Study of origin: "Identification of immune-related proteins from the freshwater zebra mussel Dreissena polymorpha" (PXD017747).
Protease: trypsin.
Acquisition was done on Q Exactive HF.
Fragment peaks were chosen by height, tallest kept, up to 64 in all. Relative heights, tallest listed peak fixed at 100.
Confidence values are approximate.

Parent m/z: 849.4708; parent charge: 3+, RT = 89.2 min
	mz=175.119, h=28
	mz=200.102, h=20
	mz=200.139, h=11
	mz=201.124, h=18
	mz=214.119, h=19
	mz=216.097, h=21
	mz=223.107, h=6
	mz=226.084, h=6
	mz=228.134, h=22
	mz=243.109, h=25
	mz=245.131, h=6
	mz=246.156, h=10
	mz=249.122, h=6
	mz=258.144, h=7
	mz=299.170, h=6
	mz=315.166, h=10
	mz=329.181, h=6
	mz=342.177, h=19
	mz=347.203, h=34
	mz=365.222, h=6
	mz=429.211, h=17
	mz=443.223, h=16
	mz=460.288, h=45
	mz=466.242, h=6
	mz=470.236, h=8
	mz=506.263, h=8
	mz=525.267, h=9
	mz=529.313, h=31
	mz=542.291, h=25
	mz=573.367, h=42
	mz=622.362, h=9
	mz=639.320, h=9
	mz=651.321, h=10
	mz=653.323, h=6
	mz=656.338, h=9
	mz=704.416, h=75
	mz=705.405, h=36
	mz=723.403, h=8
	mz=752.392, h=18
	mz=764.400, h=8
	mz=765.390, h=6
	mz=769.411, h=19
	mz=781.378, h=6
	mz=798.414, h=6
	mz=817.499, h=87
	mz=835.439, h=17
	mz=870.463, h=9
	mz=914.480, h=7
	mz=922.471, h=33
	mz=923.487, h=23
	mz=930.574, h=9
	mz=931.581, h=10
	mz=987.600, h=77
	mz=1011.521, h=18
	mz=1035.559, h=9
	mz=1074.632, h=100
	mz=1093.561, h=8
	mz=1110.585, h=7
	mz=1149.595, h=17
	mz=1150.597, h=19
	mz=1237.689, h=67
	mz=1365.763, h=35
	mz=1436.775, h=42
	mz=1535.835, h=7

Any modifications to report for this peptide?
None to report.

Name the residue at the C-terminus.
That is arginine (R).

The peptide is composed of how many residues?
23 residues in total.

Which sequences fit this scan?
VNTNININQVAQYSGILMLITAR
Conf.: fairly high

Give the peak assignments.
mz,ion
175.119,y1
200.102,internal-AQ
200.139,internal-NI-CO
214.119,b2
216.097,internal-NT
228.134,internal-NI
243.109,internal-NQ
245.131,internal-LM
246.156,y2
258.144,internal-SGI
299.170,internal-QVA
315.166,b3
329.181,internal-TNI
342.177,internal-NIN
347.203,y3
429.211,b4
443.223,internal-NTNI
460.288,y4
470.236,internal-NINQ
525.267,b5-NH3
529.313,y10-NH3++
542.291,b5
573.367,y5
639.320,b6-NH3
656.338,b6
704.416,y6
752.392,b7-NH3
769.411,b7
817.499,y7
930.574,y8
931.581,y8 13C
987.600,y9
1011.521,b9
1074.632,y10
1093.561,b10-NH3
1110.585,b10
1237.689,y11
1365.763,y12
1436.775,y13
1535.835,y14

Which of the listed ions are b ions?
b2, b3, b4, b5, b6, b7, b9 and b10.

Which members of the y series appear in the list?
y1, y2, y3, y4, y5, y6, y7, y8, y9, y10, y11, y12, y13 and y14.